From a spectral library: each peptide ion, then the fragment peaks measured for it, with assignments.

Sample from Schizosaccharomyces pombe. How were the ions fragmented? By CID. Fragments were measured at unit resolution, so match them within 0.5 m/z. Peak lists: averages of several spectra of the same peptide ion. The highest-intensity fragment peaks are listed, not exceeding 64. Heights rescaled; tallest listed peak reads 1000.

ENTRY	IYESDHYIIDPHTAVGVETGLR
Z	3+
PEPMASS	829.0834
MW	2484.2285
(235.20 27) (524.10 61) (561.60 33) (570.60 24) (575.40 74) [y5] (610.00 693) [y12-H2O²⁺]
(610.90 34) (619.00 967) [y12²⁺] (619.90 72) (635.90 26) (663.50 44) (674.40 24) [y6]
(705.60 25) (709.70 32) (711.10 20) (731.40 92) [y7] (732.60 35) [y7+i] (762.30 22)
(763.50 27) (764.40 24) (765.20 63) (766.30 24) (768.00 202) (769.30 33)
(770.90 31) (773.50 21) (774.40 41) (782.80 57) (783.30 71) (784.20 37)
(789.60 32) [y15²⁺] (791.40 25) (793.10 77) [b13²⁺] (794.10 20) (795.90 21) (796.70 26)
(798.30 22) (802.10 101) (806.90 35) (810.20 54) (811.00 209) (817.80 21)
(819.10 103) (848.70 26) (901.50 57) [y9] (902.40 23) [y9+i] (906.70 26) (911.00 25)
(961.00 22) (973.40 23) (984.60 89) [y10-H2O] (985.60 50) (1002.30 121) [y10] (1003.50 39)
(1020.70 24) [b18²⁺] (1021.60 41) [b8] (1023.40 133) (1047.40 42) (1104.90 24) (1105.70 26)
(1134.40 42) [b9] (1249.40 1000) [b10] (1250.50 545) [b10+i] (1251.60 105)
Confidence: almost certain, 99%